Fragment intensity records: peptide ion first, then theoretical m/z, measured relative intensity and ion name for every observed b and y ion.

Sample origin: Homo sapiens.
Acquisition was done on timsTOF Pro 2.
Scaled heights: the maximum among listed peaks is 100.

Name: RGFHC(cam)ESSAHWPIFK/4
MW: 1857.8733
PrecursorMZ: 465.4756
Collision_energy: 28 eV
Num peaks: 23
294.181 42 y2
329.648 45 b5++
361.198 42 b3
394.169 35 b6++
407.265 43 y3
437.685 54 b7++
481.201 100 b8++
498.257 90 b4
504.318 67 y4
516.719 28 b9++
585.249 54 b10++
658.288 14 b5
678.289 46 b11++
681.319 30 y11++
690.397 27 y5
726.815 35 b12++
787.330 36 b6
827.456 42 y6
874.362 53 b7
961.394 27 b8
985.525 15 y8
1032.432 45 b9
1169.490 16 b10

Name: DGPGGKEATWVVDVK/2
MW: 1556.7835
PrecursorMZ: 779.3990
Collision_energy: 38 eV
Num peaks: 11
246.181 77 y2
460.277 40 y4
641.289 63 b7
813.374 100 b9
917.509 57 y8
999.453 40 b10
1046.552 34 y9
1098.521 77 b11
1197.590 63 b12
1288.690 34 y12
1312.617 32 b13

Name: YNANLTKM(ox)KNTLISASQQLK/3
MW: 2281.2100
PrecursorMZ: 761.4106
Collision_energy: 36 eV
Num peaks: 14
381.211 10 y7++
437.753 18 y8++
540.779 8 b9++
648.324 1 b11++
739.406 6 y13++
761.408 18 b13++
761.415 100 y7
803.453 5 y14++
805.420 5 b7
874.499 4 y8
910.519 3 y16++
947.988 9 b17++
1060.081 8 y19++
1068.560 6 b19++

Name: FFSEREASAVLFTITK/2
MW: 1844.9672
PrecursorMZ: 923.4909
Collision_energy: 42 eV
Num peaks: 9
248.160 100 y2
361.245 33 y3
462.292 71 y4
609.361 50 y5
722.445 25 y6
867.400 33 b7
1025.469 44 b9
1237.621 61 b11
1384.690 42 b12

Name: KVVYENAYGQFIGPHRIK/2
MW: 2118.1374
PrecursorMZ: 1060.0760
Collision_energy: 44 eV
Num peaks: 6
416.298 68 y3
650.410 78 y5
804.425 100 b7
820.515 66 y7
1152.568 44 b10
1500.807 71 y13

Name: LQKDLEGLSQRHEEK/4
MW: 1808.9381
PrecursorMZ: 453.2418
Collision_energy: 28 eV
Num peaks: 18
276.155 28 y2
370.245 41 b3
405.198 35 y3
457.228 73 y7++
485.272 41 b4
513.770 48 y8++
542.257 36 y4
542.281 50 y9++
606.802 54 y10++
663.344 71 y11++
698.358 39 y5
720.857 100 y12++
784.420 29 b7
826.417 25 y6
913.449 20 y7
1026.533 26 y8
1083.554 36 y9
1212.597 34 y10